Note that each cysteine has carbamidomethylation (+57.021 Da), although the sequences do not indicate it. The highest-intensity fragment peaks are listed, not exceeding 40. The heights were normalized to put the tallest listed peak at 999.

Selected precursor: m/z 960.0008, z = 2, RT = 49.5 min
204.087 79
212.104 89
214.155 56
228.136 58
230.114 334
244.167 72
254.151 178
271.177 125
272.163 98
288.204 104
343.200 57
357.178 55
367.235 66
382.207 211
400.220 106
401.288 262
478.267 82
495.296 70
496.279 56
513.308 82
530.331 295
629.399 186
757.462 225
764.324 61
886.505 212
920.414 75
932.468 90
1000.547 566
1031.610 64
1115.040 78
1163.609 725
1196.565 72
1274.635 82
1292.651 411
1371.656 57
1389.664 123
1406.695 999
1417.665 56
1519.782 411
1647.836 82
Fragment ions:
288.204 y2
401.288 y3
530.331 y4
629.399 y5
757.462 y6
886.505 y7
1000.547 y8
1163.609 y9
1292.651 y10
1406.695 y11
1519.782 y12
1647.836 y13
272.163 b3
400.220 b4
513.308 b5
1389.664 b12
271.177 y2-17
1274.635 y10-18
254.151 b3-18
382.207 b4-18
495.296 b5-18
496.279 b5-17
1371.656 b12-18
244.167 a3
212.104 TQ-18 internal
228.136 LN internal
230.114 TQ internal
343.200 LTQ internal
357.178 LNE internal
Leading candidate: GLTQLNEYNEQVELLR
Conf.: almost certain
Other candidates: -
PTMs: none | Monoisotopic mass: 1917.9796 Da | Precursor mass error: +3.9 ppm | Matched intensity: 89% | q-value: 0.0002

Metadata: Sample from Galleria mellonella. Saliva diluted in Tris-Cl/NaCl/DTT/glycerol buffer; tryptic peptides separated on Easy-nLC 1000 with PepMap C18 (15 cm), 60 min gradient; Q Exactive HF, data-dependent top-15 HCD, positive mode; Sequest/Proteome Discoverer search. Conditions of this sample: material: saliva; time: larva; medium: beeswax. The digest was prepared with trypsin. The data come from Q Exactive HF.